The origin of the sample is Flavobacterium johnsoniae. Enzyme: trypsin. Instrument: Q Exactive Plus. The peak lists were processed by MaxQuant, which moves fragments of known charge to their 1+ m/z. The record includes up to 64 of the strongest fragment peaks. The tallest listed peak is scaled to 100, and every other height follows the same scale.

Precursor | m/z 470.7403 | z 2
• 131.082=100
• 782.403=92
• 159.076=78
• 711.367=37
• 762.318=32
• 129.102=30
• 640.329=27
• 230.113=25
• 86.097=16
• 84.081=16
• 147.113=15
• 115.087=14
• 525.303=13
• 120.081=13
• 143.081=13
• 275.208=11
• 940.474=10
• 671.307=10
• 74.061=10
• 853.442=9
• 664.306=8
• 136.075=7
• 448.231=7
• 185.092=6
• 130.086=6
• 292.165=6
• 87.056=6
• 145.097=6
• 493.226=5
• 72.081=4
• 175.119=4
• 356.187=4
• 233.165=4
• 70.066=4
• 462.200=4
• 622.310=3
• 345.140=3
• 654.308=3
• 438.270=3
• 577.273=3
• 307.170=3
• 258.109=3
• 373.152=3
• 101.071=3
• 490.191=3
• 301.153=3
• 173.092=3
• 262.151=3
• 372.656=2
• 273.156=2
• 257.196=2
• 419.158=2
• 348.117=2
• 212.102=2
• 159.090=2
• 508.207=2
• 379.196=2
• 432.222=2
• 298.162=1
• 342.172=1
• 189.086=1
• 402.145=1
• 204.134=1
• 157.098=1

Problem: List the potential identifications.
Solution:
1) SAAADSYKK (confident)

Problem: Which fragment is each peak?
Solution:
- 84.081: imm K-NH3
- 115.087: AA-CO internal
- 129.102: y1-H2O
- 130.086: y1-NH3
- 131.082: a2
- 136.075: imm Y
- 143.081: AA internal
- 147.113: y1
- 159.076: b2
- 212.102: b3-H2O
- 230.113: b3
- 257.196: y2-H2O
- 258.109: AAD internal
- 273.156: a4
- 275.208: y2
- 292.165: YK internal
- 301.153: b4
- 345.140: AADS internal
- 356.187: y6++
- 379.196: SYK internal
- 438.270: y3
- 525.303: y4
- 640.329: y5
- 711.367: y6
- 782.403: y7
- 853.442: y8
- 940.474: precursor

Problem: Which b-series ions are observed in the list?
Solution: b2, b3 and b4.